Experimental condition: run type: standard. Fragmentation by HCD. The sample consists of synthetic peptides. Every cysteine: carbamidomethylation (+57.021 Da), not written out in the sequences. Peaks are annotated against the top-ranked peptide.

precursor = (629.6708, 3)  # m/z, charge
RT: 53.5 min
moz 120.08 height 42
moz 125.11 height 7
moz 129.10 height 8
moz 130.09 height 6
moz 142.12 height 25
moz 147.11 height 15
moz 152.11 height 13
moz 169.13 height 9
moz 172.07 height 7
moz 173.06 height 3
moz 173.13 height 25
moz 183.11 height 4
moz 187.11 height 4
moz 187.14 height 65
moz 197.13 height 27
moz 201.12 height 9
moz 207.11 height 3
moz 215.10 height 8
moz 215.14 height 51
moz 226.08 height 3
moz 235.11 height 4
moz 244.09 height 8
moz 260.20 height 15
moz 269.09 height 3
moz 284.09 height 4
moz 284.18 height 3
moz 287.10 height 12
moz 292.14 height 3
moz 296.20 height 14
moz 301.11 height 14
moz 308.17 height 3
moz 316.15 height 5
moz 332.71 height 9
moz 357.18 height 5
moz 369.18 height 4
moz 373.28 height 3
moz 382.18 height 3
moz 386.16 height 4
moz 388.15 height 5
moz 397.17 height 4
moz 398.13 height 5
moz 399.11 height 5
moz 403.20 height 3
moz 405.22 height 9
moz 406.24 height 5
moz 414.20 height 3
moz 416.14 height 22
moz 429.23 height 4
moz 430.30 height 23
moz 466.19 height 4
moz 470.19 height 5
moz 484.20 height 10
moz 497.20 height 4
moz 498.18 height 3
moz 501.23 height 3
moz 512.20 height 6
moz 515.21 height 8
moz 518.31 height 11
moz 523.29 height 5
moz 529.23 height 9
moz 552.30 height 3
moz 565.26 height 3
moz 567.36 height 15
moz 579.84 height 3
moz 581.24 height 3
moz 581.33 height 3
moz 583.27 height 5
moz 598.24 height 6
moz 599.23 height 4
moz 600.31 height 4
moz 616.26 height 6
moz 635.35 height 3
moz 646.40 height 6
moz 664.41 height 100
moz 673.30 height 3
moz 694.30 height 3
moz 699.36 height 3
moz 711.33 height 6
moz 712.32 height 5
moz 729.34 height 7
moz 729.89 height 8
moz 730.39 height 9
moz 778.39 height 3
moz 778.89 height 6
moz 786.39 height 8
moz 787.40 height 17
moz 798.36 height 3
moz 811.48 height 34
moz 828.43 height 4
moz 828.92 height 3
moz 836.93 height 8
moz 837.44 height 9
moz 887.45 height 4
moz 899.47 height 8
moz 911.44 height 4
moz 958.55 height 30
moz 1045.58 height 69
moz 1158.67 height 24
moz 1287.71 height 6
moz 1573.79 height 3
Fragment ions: y1 +K 147.11, y2 +L 260.20, y3 +I 373.28, y3²⁺ 187.14, y4 +G 430.30, y5 +H 567.36, y5²⁺ 284.18, y6 +P 664.41, y6²⁺ 332.71, y7 +F 811.48, y7²⁺ 406.24, y8 +F 958.55, y9 +S 1045.58, y9²⁺ 523.29, y10 +L 1158.67, y11 +E 1287.71, y13²⁺ +GN 729.89, y14 +D 1573.79, y14²⁺ 787.40, y15²⁺ +V 836.93, y16²⁺ +T 887.45, b2 +LT 215.14, b4 +VD 429.23, b7 +GNE 729.34, y1-H2O 129.10, y1-NH3 130.09, y11-H2O²⁺ 635.35, y14-H2O²⁺ 778.39, y14-NH3²⁺ 778.89, b2-H2O 197.13, b3-H2O 296.20, b6-NH3 583.27, b7-H2O 711.33, b7-NH3 712.32, GN internal 172.07, DG internal 173.06, TV-CO internal 173.13, TV-H2O internal 183.11, VD-CO internal 187.11, TV internal 201.12, VD internal 215.10, NE-H2O internal 226.08, NE internal 244.09, DGN internal 287.10, PHG internal 292.14, GNE internal 301.11, HGI internal 308.17, TVD internal 316.15, NEL internal 357.18, PHGI internal 405.22, GNEL internal 414.20, DGNE internal 416.14, PHGIL internal 518.31, Imm-F 120.08, y13²⁺+i 730.39, y15²⁺+i 837.44
Top candidate: LTVDGNELSFFPHGILK
Confidence in the match: near certain, 99%
Molecular formula: C88H135N21O25; Error: -1.7 ppm; Intensity explained: 78%